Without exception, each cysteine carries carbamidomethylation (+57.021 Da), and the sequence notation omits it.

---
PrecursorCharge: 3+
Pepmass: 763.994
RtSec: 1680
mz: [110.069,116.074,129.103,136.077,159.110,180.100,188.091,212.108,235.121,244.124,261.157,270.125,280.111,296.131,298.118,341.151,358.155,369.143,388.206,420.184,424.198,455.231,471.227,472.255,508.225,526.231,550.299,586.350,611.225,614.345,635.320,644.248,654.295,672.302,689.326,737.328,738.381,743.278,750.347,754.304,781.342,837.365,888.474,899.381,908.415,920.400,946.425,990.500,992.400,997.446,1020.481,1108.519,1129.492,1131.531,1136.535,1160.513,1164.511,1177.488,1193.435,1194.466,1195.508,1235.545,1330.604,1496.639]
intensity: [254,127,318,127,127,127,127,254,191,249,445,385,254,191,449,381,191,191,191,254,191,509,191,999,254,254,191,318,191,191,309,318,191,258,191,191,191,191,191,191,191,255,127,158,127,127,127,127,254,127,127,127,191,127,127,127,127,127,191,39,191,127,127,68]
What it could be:
#1 (-17.03)-QWAM(+15.99)QHPNSNLM(+15.99)SDYPNNK (highly likely)
Mods: cyclisation to pyroglutamate on the N-terminus, oxidation on M4 and oxidation on M12
Formula: C97H140N28O33S2
Theoretical neutral mass: 2288.9579 Da
Share of listed intensity explained: 39%
Bonds covered: 8 of 18
Observed mass: 2288.960 Da
Ion assignments:
261.157 → y2
472.255 → y4
635.320 → y5
750.347 → y6
837.365 → y7
298.118 → b2
644.248 → b5
992.400 → b8
129.103 → y1-H2O
244.124 → y2-NH3
455.231 → y4-NH3
280.111 → b2-H2O
270.125 → a2
110.069 → Imm-H
136.077 → Imm-Y

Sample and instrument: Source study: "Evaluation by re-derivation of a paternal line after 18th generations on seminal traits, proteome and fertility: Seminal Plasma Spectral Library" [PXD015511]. Sampled organism(s): Oryctolagus cuniculus. Pooled seminal plasma was resolved by 1D SDS-PAGE into 5 slices, in-gel trypsin digested, and analysed by nano-LC (C18, 30 min gradient) on a TripleTOF 5600 in data-dependent acquisition for a spectral library. Sample conditions: strain: paternal line R; material: seminal plasma; extract: 1D SDS-PAGE gel slices, in-gel trypsin digest. Protein cleavage by trypsin. Instrument = TripleTOF 5600.